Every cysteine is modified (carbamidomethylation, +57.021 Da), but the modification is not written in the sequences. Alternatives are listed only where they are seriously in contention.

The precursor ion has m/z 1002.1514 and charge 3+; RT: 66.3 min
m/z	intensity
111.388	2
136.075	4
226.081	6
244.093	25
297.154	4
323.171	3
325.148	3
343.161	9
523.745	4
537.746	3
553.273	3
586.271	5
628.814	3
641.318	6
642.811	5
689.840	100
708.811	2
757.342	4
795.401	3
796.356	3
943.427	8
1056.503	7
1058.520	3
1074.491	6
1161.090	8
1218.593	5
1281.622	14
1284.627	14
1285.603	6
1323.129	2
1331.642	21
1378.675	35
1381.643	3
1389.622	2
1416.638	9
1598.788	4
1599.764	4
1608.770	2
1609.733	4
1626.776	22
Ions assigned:
689.840,y(11)++
1378.675,y(11)
244.093,b(2)
1626.776,b(15)
1331.642,y(23)++
1281.622,y(10)
1416.638,b(13)
343.161,b(3)
943.427,y(7)
1161.090,y(20)++
1056.503,y(8)
226.081,b(2)-H2O
641.318,y(10)++
1218.593,y(21)++
136.075,immonium Y
757.342,b(14)++
1609.733,b(15)-NH3
1598.788,a(15)
796.356,y(6)
553.273,y(4)
325.148,b(3)-H2O
323.171,int(PPQ)
1323.129,y(23)-NH3++
1608.770,b(15)-H2O
Candidate: ENVPEN(deam)SRPATGYPLPPQIFNESQYR
Assignment confidence: 90%
Calculated monoisotopic mass: 3003.4363 Da
Precursor error: -1.3 ppm
Share of listed intensity explained: 82%
Bonds covered: 12 of 25
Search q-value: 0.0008
Source protein: Adapter SH3BGRL (SH3BGRL, O75368)
Taxon: Homo sapiens
Precursor neutral mass: 3003.432 Da
Residues the ladder does not order: E1-N2, P4-E5, S7-Y13, P17-Q18, N21-E22, S23-R26

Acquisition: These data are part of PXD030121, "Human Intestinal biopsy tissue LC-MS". In terms of species, the sample is from Homo sapiens. Sample conditions: material: colon biopsy tissue; clinical group: severe ulcerative colitis; treatment: none (no infliximab history). Proteins were cut into peptides with trypsin. How were the spectra acquired? On Orbitrap Exploris 480, using HCD.